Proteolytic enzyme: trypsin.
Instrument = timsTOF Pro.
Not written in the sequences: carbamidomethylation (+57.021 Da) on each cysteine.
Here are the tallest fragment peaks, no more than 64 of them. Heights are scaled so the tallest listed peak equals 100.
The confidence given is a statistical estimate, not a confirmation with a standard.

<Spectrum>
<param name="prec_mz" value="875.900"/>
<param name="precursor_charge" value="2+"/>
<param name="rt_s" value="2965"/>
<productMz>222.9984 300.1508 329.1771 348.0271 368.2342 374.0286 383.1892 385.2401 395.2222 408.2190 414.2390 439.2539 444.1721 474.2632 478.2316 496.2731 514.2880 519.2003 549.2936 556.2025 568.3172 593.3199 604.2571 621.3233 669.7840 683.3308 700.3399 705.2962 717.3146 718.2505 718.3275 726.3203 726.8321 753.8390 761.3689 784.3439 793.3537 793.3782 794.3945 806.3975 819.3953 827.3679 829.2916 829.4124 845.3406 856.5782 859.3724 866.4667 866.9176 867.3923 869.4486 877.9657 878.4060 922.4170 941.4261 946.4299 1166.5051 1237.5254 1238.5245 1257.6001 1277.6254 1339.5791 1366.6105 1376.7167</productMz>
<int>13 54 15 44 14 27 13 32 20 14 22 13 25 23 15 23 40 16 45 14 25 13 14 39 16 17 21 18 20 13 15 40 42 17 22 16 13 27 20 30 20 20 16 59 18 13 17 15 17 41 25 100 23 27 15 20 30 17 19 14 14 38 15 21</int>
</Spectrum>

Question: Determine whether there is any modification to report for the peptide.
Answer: Nope.

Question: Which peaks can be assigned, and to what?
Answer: y4 at 474.26; y5 at 621.32; y7 at 793.38; y8 at 922.42; y10 at 1166.51; y11 at 1237.53; y12++ at 669.78; y13++ at 726.32; b3 at 300.15; b5 at 514.29; b7 at 700.34; y13-H2O++ at 717.31; b4-H2O at 395.22; b5-H2O at 496.27; precursor-H2O++ at 866.92; precursor-NH3++ at 867.39; internal GLIT at 385.24; y11 13C at 1238.52

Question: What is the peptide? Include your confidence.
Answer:
1. EGLITADEEGDFIDAR, 99%

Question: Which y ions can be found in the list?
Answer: y4, y5, y7, y8, y10, y11, y12 and y13.

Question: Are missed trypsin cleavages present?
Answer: None present.

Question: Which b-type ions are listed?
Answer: b3, b5 and b7.

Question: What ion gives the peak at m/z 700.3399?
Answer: Peak m/z 700.3399 -> b7: the first 7 residues (EGLITAD), charge 1+.